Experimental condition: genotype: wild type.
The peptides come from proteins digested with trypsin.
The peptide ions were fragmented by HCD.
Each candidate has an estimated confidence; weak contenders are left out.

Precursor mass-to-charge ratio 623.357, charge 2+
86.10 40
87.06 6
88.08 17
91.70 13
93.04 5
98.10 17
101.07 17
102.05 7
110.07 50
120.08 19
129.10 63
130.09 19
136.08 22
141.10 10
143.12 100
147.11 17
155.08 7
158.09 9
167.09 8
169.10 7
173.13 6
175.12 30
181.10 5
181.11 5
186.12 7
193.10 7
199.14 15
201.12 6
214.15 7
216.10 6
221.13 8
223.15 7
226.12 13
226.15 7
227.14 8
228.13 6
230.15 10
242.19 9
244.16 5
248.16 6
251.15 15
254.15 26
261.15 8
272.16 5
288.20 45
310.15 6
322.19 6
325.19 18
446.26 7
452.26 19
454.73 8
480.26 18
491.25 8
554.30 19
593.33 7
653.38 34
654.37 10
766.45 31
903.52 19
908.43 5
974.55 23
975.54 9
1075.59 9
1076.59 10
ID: (cam)-ITAHLVHELR
Estimated probability: 85%
Modifications: carbamidomethylation on the N-terminus; Molecular formula: C55H92N18O15; Matched intensity: 56%; Backbone bonds with an ion: 8 of 9; Observed mass: 1244.699 Da
Marked peaks:
86.10 40 imm L/I
87.06 6 ?
88.08 17 ?
91.70 13 ?
93.04 5 ?
98.10 17 ?
101.07 17 ?
102.05 7 imm E
110.07 50 imm H
120.08 19 ?
129.10 63 ?
130.09 19 ?
136.08 22 ?
141.10 10 ?
143.12 100 a1
147.11 17 ?
155.08 7 ?
158.09 9 y1-NH3
167.09 8 ?
169.10 7 ?
173.13 6 ?
175.12 30 y1
181.10 5 ?
181.11 5 ?
186.12 7 ?
193.10 7 ?
199.14 15 ?
201.12 6 ?
214.15 7 ?
216.10 6 ?
221.13 8 ?
223.15 7 HL-CO internal
226.12 13 ?
226.15 7 ?
227.14 8 ?
228.13 6 ?
230.15 10 ?
242.19 9 ?
244.16 5 a2
248.16 6 ?
251.15 15 HL internal
254.15 26 b2-H2O
261.15 8 ?
272.16 5 b2
288.20 45 y2
310.15 6 ?
322.19 6 AHL internal
325.19 18 b3-H2O
446.26 7 ?
452.26 19 y7^2
454.73 8 ?
480.26 18 b4
491.25 8 ?
554.30 19 y4
593.33 7 b5
653.38 34 y5
654.37 10 ?
766.45 31 y6
903.52 19 y7
908.43 5 ?
974.55 23 y8
975.54 9 ?
1075.59 9 y9
1076.59 10 y9 isotope